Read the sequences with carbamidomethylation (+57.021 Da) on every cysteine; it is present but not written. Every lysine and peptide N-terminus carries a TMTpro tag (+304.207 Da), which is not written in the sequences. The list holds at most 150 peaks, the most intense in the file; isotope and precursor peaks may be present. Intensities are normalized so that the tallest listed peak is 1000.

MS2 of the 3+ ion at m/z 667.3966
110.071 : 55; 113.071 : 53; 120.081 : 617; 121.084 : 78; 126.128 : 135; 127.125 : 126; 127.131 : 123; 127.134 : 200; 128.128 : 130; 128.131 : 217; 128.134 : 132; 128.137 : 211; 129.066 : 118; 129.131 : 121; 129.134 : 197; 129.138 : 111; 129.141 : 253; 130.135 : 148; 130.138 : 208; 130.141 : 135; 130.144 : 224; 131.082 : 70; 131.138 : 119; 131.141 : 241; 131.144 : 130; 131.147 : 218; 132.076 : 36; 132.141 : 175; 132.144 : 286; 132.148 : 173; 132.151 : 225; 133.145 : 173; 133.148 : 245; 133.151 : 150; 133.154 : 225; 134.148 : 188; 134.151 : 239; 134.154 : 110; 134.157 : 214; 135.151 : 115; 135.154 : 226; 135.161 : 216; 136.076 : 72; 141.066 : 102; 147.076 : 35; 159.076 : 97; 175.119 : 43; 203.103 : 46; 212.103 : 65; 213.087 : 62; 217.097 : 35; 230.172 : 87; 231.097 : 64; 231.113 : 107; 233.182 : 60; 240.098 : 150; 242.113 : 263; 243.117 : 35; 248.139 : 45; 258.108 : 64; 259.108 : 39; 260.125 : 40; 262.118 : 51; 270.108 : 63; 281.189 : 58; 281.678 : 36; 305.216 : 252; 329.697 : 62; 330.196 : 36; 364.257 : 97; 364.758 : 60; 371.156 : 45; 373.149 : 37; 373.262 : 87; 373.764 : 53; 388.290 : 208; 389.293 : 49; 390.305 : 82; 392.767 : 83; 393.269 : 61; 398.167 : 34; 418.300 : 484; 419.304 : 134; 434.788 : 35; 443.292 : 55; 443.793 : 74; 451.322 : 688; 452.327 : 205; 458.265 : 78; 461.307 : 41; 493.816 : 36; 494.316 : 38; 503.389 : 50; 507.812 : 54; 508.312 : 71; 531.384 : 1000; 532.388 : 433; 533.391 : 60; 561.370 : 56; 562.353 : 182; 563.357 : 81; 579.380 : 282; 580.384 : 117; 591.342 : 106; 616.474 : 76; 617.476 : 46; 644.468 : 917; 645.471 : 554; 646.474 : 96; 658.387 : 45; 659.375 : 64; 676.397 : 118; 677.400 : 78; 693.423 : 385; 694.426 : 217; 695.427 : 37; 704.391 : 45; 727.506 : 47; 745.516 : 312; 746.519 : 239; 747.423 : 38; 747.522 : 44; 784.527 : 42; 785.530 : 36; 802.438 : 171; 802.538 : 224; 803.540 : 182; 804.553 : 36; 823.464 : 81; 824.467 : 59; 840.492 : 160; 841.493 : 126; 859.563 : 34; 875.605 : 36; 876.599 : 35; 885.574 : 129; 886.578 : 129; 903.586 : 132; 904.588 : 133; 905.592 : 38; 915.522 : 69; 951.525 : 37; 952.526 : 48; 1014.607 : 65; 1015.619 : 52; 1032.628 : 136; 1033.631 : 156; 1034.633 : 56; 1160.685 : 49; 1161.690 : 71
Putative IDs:
  LLITGTEQFNQK | 0.99
Calculated mass: 1999.1599 Da | Precursor error: +4.0 ppm | Intensity explained: 84% | Bond coverage: 11 of 11 | Protein's organism: Homo sapiens
Matched peaks: 531.38 [b2] | 644.47 [b3] | 451.32 [y1] | 120.08 [Imm-F] | 645.47 [b3 13C] | 418.30 [b1] | 532.39 [b2 13C] | 693.42 [y3] | 745.52 [b4] | 132.14 [reporter ion] | 579.38 [y2] | 242.11 [int. TGT-18] | 129.14 [reporter ion] | 305.22 [intact tag] | 133.15 [reporter ion] | 131.14 [reporter ion] | 746.52 [b4 13C] | 134.15 [reporter ion] | 135.15 [reporter ion] | 132.15 [reporter ion] | 133.15 [reporter ion] | 130.14 [reporter ion] | 802.54 [b5] | 131.15 [reporter ion] | 128.13 [reporter ion] | 694.43 [y3 13C] | 135.16 [reporter ion] | 134.16 [reporter ion] | 128.14 [reporter ion] | 130.14 [reporter ion] | 452.33 [y1 13C] | 127.13 [reporter ion] | 129.13 [reporter ion] | 134.15 [reporter ion] | 803.54 [b5 13C] | 562.35 [y2-17] | 132.14 [reporter ion] | 132.15 [reporter ion] | 133.15 [reporter ion] | 840.49 [y4] | 1033.63 [b7 13C] | 240.10 [int. EQ-18] | 133.15 [reporter ion] | 130.14 [reporter ion] | 1032.63 [b7] | 130.14 [reporter ion] | 126.13 [reporter ion] | 419.30 [b1 13C] | 904.59 [b6 13C] | 128.13 [reporter ion] | 903.59 [b6] | 131.14 [reporter ion] | 128.13 [reporter ion] | 886.58 [b6-18 13C] | 885.57 [b6-18] | 127.13 [reporter ion] | 841.49 [y4 13C] | 127.13 [reporter ion] | 129.13 [reporter ion] | 131.14 [reporter ion] | 676.40 [y3-17] | 580.38 [y2 13C] | 135.15 [reporter ion] | 129.14 [reporter ion] | 134.15 [reporter ion] | 141.07 [int. TG-18] | 159.08 [int. TG] | 646.47 [b3 13C2] | 390.31 [a1] | 563.36 [y2-17 13C] | 823.46 [y4-17] | 121.08 [Imm-F 13C] | 677.40 [y3-17 13C] | 616.47 [a3] | 131.08 [int. TG-28] | 258.11 [int. EQ] | 231.10 [int. TE] | 213.09 [int. TE-18] | 533.39 [b2 13C2] | 824.47 [y4-17 13C] | 1034.63 [b7 13C2] | 561.37 [y2-18] | 262.12 [int. FN] | 503.39 [a2] | 1160.69 [b8] | 727.51 [b4-18] | 203.10 [int. TE-28] | 617.48 [a3 13C] | 747.52 [b4 13C2] | 784.53 [b5-18] | 260.13 [int. TGT] | 905.59 [b6 13C2] | 951.53 [y5-17] | 695.43 [y3 13C2] | 785.53 [b5-18 13C] | 281.68 [y2-17(2+)] | 243.12 [int. TGT-18 13C]

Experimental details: Source species: Homo sapiens. Sample details: material: cells. Protein digestion was performed with trypsin. The data were collected using HCD fragmentation.